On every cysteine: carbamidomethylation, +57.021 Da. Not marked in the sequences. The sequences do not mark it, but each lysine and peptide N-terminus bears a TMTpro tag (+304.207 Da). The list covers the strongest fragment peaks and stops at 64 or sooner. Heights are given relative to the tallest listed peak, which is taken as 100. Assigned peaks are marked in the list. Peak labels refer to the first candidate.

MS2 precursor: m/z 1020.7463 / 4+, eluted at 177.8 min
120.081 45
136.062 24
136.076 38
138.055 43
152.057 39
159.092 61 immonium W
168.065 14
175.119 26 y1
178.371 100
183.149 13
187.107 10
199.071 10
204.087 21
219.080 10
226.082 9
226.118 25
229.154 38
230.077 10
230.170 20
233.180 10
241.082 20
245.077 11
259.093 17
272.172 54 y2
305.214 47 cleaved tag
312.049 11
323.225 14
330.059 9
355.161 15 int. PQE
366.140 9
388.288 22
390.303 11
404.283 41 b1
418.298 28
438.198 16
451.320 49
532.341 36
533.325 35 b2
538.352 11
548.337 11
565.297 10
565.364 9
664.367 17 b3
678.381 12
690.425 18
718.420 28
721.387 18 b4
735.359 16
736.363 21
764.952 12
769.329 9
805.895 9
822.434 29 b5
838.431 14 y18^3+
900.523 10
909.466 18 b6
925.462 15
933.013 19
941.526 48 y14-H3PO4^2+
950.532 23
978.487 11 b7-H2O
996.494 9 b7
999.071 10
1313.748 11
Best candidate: VEMGTSSQNDVDM(+15.99)SWIPQETLNQINKAS(+79.97)PR
Certainty: 85%
Elemental formula: C157[13C]14H278N43[15N]4O61PS2
Precursor mass error: -1.6 ppm
Explained intensity: 31%
From protein: Translocon-associated protein subunit alpha (Ssr1, Q9CY50)
Location: 241-270
Precursor neutral mass: 4078.956 Da
Order not shown by the fragments: Q8-D12, M13-S28

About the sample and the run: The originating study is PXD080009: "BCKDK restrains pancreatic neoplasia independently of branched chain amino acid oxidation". Species sampled: Mus musculus. Mouse pancreas tissue from a KRAS G12D PanIN model was analysed to study the role of BCKDK and BCKDH complex loss in pancreatic neoplasia. Phosphopeptides were enriched and quantified with TMT 16-plex labelling. Recorded for this sample: material: pancreas tissue; extract: phosphopeptide enrichment (Fe-NTA). The protease used was trypsin. Spectra from Orbitrap Fusion Lumos, fragmentation method HCD.